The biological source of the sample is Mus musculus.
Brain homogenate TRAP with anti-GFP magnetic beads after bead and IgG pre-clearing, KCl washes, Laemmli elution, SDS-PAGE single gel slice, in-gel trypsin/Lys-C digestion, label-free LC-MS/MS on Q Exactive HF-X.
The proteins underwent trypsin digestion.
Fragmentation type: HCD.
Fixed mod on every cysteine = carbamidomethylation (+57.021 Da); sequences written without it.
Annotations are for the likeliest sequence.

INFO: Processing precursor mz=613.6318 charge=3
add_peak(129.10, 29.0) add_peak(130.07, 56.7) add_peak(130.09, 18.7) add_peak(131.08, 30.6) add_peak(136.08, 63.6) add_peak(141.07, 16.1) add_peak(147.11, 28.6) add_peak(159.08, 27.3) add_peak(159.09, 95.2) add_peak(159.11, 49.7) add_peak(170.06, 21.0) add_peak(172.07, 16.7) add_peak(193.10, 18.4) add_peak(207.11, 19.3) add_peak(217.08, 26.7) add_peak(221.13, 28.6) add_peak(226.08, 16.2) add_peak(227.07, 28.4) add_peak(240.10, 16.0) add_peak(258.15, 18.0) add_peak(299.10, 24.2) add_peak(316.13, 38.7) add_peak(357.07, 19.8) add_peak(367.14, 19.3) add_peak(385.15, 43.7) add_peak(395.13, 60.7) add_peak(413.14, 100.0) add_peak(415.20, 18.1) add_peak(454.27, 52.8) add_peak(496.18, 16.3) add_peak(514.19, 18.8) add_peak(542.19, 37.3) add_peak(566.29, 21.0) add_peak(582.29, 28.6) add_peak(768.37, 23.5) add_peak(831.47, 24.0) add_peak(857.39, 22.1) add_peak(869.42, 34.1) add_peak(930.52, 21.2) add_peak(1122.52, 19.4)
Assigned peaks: y(1)+ at 147.11, y(4)+ at 566.29, y(5)+ at 768.37, y(6)+ at 869.42, b(2)+ at 159.08, b(8)+ at 857.39, y(1)-H2O+ at 129.10, y(1)-NH3+ at 130.09, y(2)-NH3+ at 258.15, b(2)-H2O+ at 141.07, a(2)+ at 131.08, Y immonium at 136.08, W immonium at 159.09
Hits: {"ASGNIHNYLTW(+15.99)YQQK": "40%"}
Neutral mass: 1837.874 Da